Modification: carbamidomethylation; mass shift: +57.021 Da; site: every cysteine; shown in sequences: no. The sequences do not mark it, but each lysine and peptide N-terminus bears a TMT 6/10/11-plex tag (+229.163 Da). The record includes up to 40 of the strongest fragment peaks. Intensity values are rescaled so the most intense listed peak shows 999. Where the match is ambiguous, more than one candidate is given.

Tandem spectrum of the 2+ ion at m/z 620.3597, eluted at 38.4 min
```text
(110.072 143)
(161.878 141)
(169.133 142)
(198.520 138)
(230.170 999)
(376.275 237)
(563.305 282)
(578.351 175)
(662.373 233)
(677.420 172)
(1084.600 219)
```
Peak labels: 376.275 (y1 +K) | 578.351 (y3 +AM) | 677.420 (y4 +V) | 563.305 (b3 +GFE) | 662.373 (b4 +V) | 230.170 (intact tag)
Leading candidate: GFEVAMK
Reliability: probable
Calculated monoisotopic mass: 1238.7099 Da
Mass error: -4.1 ppm
Intensity explained: 73%
Source protein: Mitochondrial carnitine/acylcarnitine carrier protein (slc25a20, Q6P5K6)
Location: 285-291
Protein's organism: Danio rerio
Neutral mass: 1238.705 Da
Termini: one end was not made by the enzyme

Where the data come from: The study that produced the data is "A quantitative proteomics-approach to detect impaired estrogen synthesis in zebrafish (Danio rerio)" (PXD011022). Sample organism: Danio rerio. Zebrafish were exposed for 21 days to the aromatase inhibitor fadrozole at 0, 0.1, 1 and 10 µg/L in a fish short-term reproduction assay to link aromatase inhibition with reproductive effects. Liver and gonad proteomes of each sex were quantified by TMT-6plex, with the dose groups and replicates pooled into one multiplexed run per tissue. Tissue homogenized in urea/thiourea/CHAPS/TEAB; TCEP reduction, iodoacetamide alkylation, overnight trypsin digestion; TMT-6plex labelling and pooling; nanoLC gradient 5–95% acetonitrile, data-dependent acquisition on Q Exactive. Recorded for this sample: material: liver; time: 21 days exposure. Peptides were produced with trypsin as the protease. Source instrument: Q Exactive.